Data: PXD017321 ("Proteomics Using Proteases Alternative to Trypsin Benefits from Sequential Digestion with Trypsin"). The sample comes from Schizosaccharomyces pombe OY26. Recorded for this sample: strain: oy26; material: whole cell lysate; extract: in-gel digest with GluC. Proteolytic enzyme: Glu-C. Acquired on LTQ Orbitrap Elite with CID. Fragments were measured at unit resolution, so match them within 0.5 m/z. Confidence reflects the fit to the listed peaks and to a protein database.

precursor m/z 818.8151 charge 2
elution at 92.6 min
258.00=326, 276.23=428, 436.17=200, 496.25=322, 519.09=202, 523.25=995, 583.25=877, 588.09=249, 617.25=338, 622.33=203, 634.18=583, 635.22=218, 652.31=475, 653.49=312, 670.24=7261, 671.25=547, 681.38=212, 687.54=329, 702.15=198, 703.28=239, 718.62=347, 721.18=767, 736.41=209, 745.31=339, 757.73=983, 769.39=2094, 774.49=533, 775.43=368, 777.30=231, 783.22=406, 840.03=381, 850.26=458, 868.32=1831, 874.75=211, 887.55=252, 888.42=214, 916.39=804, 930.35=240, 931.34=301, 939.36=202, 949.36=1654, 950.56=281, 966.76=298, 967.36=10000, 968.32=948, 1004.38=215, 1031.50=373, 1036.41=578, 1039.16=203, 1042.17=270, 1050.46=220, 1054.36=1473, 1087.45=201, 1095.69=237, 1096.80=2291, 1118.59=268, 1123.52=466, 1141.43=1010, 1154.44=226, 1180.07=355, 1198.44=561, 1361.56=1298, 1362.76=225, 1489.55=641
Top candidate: WC[Carbamidomethyl]GDSDFVSSGYQE (confident)
Mods: carbamidomethylation on C2; Formula: C70H93N17O27S; Error: +0.5 ppm; Intensity explained: 72%; Backbone bonds with an ion: 10 of 13; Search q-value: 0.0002; Protein: 1,3-beta-glucanosyltransferase gas1 (gas1, Q9P378); Measured neutral mass: 1635.616 Da; Order not fixed by the main ion series: W1-D4
Matched peaks:
m/z 276.23: y2
m/z 496.25: y4
m/z 519.09: b4
m/z 583.25: y5
m/z 588.09: b5-18
m/z 652.31: y6-18
m/z 670.24: y6
m/z 671.25: y6 M+1
m/z 703.28: b6-18
m/z 721.18: b6
m/z 769.39: y7
m/z 850.26: b7-18
m/z 868.32: b7
m/z 916.39: y8
m/z 939.36: a8
m/z 949.36: b8-18
m/z 967.36: b8
m/z 968.32: b8 M+1
m/z 1031.50: y9
m/z 1036.41: b9-18
m/z 1054.36: b9
m/z 1118.59: y10
m/z 1123.52: b10-18
m/z 1141.43: b10
m/z 1198.44: b11
m/z 1361.56: b12
m/z 1489.55: b13